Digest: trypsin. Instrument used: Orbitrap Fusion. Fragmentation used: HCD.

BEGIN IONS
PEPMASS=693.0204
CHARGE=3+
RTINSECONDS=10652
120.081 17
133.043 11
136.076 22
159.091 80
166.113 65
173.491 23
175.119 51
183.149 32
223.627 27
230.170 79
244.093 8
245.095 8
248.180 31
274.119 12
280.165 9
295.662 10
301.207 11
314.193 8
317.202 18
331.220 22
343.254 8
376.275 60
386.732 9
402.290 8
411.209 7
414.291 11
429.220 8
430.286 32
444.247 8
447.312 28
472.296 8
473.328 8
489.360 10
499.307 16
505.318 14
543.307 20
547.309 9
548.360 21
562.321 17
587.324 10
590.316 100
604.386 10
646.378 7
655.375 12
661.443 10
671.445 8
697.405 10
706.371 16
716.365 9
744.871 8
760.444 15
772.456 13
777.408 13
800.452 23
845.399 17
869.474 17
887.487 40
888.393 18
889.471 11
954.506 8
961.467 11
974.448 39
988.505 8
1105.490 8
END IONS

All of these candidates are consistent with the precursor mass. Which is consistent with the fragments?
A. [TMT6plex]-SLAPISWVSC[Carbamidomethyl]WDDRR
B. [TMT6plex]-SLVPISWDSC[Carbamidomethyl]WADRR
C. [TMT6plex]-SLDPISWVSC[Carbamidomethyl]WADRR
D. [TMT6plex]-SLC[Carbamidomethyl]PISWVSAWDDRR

D, that is, [TMT6plex]-SLC[Carbamidomethyl]PISWVSAWDDRR. Ion matches (b and y): 6 for A, 6 for B, 6 for C and 9 for D.

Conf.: 0.99
Fragment ions: {"133.04": "Imm-C(cam)", "159.09": "Imm-W", "166.11": "y(2)^2+", "175.12": "y(1)", "223.63": "y(3)^2+", "230.17": "cleaved tag", "274.12": "internal LC[Carbamidomethyl]", "314.19": "y(2)-17", "317.20": "b(1)", "331.22": "y(2)", "402.29": "a(2)", "429.22": "y(3)-17", "430.29": "b(2)", "562.32": "a(3)", "590.32": "b(3)", "772.46": "a(5)", "800.45": "b(5)", "869.47": "b(6)-18", "887.49": "b(6)", "888.39": "y(7)-17"}